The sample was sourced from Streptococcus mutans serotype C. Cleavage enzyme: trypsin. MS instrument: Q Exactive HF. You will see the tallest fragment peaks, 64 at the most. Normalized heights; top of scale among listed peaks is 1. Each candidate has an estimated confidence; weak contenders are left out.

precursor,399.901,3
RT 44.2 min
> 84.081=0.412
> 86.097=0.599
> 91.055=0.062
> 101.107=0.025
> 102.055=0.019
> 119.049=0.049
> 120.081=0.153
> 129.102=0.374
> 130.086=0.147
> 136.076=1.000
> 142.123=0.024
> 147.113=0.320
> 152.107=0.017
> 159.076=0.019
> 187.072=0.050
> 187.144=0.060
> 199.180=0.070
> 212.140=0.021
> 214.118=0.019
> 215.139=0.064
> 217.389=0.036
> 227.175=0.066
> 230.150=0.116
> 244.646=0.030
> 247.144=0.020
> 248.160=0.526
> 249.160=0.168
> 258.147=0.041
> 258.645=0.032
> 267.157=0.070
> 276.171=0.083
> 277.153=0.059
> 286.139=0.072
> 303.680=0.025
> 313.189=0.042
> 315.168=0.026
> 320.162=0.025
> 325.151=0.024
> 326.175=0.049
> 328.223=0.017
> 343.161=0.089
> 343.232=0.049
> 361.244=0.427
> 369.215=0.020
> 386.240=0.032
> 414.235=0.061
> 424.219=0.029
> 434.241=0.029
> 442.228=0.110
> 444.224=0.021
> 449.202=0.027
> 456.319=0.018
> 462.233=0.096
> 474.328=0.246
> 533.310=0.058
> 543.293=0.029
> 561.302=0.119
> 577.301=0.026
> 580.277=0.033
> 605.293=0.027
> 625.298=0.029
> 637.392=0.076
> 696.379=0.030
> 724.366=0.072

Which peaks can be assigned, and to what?
147.113 y(1), 248.160 y(2), 361.244 y(3), 474.328 y(4), 637.392 y(5), 276.171 b(2), 462.233 b(4), 561.302 b(5), 724.366 b(6), 129.102 y(1)-H2O, 130.086 y(1)-NH3, 230.150 y(2)-H2O, 343.232 y(3)-H2O, 456.319 y(4)-H2O, 444.224 b(4)-H2O, 543.293 b(5)-H2O, 434.241 a(4), 533.310 a(5), 159.076 internal GE-CO, 187.072 internal GE, 187.144 internal LT-CO, 199.180 internal IL-CO, 215.139 internal LT, 227.175 internal IL, 249.160 internal YI-CO, 277.153 internal YI, 286.139 internal GEV, 315.168 internal KGE, 328.223 internal ILT, 414.235 internal KGEV, 449.202 internal GEVY, 84.081 imm. K-NH3, 86.097 imm. L/I, 101.107 imm. K, 102.055 imm. E, 120.081 imm. F, 136.076 imm. Y

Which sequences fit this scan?
FKGEVYILTK, almost certain, 99%

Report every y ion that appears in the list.
y1, y2, y3, y4 and y5.

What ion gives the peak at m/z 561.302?
What appears at m/z 561.302 is b(5), namely the first 5 residues (FKGEV), charge 1+.

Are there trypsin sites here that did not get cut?
1 in total, after K2.